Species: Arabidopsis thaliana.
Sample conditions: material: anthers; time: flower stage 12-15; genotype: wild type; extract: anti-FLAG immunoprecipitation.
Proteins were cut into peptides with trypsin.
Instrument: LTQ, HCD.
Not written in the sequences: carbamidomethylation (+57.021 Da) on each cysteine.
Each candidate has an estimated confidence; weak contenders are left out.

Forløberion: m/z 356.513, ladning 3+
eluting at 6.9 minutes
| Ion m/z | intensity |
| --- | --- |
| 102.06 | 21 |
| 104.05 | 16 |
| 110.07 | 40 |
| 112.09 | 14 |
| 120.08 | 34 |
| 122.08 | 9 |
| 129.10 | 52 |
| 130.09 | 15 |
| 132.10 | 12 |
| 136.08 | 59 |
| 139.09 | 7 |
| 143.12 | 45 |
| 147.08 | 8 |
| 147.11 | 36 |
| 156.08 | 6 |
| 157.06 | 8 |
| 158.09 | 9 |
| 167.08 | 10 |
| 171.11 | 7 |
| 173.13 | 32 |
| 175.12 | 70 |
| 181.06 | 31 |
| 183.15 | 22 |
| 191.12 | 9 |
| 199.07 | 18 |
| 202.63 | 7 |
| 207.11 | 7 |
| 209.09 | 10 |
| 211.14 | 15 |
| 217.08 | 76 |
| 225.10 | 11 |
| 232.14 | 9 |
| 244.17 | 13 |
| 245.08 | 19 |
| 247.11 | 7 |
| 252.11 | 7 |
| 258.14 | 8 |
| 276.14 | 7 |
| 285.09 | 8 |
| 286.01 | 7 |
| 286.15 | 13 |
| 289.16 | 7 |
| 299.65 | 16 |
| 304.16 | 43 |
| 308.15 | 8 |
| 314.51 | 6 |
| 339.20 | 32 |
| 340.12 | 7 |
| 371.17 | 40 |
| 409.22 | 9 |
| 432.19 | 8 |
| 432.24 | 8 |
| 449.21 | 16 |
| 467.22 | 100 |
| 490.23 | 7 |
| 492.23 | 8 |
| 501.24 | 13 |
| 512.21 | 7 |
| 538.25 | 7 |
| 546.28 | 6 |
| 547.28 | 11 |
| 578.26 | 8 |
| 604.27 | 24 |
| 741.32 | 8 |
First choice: AVGVHNEEGR
Confidence in the match: very strong
Elemental formula: C43H70N16O16
Calculated mass: 1066.5156 Da
Explained intensity: 25%
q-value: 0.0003
Peptide ends: one end was not made by the enzyme
Order not shown by the fragments: A1-V2, G3-V4
Assignments: 175.12 (y1) | 143.12 (a2) | 371.17 (y6(2+)) | 110.07 (imm(H)) | 604.27 (y5) | 102.06 (imm(E)) | 449.21 (y8(2+)) | 112.09 (imm(R-NH3)) | 158.09 (y1-NH3) | 232.14 (y2) | 741.32 (y6) | 171.11 (b2) | 490.23 (y4)